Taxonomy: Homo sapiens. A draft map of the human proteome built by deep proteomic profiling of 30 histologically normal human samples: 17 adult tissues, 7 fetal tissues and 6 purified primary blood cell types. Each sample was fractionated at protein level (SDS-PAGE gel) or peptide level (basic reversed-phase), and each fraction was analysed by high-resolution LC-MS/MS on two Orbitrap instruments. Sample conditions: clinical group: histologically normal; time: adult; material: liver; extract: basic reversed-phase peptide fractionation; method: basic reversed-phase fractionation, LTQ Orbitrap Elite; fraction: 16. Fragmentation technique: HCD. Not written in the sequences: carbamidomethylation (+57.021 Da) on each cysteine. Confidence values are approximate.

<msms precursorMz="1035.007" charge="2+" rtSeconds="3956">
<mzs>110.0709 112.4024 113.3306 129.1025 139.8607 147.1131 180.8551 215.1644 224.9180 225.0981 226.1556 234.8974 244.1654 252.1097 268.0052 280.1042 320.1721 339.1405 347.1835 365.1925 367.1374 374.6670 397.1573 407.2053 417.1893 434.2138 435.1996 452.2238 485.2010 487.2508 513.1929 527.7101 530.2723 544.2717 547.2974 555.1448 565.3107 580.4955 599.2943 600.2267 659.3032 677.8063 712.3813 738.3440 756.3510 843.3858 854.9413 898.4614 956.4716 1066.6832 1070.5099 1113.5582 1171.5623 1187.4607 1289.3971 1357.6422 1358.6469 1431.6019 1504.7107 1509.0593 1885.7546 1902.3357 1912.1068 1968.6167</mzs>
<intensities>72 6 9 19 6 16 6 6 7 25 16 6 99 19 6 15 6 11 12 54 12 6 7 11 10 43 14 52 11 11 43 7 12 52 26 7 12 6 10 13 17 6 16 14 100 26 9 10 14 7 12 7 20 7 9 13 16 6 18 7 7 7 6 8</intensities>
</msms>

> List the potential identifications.
INHSIFWTNLSPN(+0.98)GGGEPK
Chance of being right: 0.99

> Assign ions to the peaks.
756.3510 y8, 244.1654 y2, 110.0709 H immonium, 365.1925 b3, 452.2238 b4, 544.2717 y6, 513.1929 PN(+0.98)GGGE internal, 434.2138 b4-H2O, 843.3858 y9, 547.2974 b5-H2O, 225.0981 HS internal, 1171.5623 y12, 129.1025 y1-H2O, 252.1097 NH internal, 1504.7107 y14, 659.3032 y7, 147.1131 y1, 712.3813 b6, 226.1556 y2-H2O, 1358.6469 y13 isotope, 738.3440 y8-H2O, 956.4716 y10, 435.1996 b4-NH3, 1357.6422 y13, 347.1835 b3-H2O, 1070.5099 y11, 565.3107 b5, 339.1405 NHS internal, 487.2508 y5, 898.4614 b7, 1113.5582 b9